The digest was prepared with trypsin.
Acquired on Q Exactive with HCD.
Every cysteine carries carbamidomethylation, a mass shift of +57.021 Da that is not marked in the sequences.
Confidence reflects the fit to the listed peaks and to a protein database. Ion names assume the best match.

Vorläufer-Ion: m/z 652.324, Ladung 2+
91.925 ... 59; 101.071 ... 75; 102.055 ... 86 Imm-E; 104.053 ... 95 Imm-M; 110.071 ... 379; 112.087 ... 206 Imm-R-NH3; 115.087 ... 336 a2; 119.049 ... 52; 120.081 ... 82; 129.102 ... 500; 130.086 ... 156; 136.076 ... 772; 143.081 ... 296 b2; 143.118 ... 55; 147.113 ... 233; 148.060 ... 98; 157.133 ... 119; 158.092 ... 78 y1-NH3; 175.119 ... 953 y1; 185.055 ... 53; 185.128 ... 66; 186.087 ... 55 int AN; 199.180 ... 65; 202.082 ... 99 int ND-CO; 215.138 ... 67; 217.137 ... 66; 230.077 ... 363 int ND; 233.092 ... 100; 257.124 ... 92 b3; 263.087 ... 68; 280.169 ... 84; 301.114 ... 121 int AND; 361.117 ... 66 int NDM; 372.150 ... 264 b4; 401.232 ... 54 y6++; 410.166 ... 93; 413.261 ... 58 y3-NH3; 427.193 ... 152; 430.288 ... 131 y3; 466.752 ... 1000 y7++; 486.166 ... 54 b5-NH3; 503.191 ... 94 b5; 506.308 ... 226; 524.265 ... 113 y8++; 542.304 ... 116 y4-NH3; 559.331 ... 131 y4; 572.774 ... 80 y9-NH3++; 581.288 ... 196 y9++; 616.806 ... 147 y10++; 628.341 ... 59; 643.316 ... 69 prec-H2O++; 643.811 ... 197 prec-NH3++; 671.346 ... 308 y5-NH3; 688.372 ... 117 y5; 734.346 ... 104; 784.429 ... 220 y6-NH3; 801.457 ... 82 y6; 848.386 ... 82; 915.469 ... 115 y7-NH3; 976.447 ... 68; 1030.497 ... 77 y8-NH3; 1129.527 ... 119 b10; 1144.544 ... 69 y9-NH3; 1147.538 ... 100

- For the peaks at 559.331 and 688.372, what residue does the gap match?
  Here the gap is 129.041, a match for glutamate (E) with its residue mass of 129.043.

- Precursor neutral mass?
  Computed: 1302.633 Da. Method: (m/z − 1.00728) × 2.

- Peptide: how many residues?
  11 residues in total.

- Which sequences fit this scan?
  1. AANDMIEEVRR	high, 99%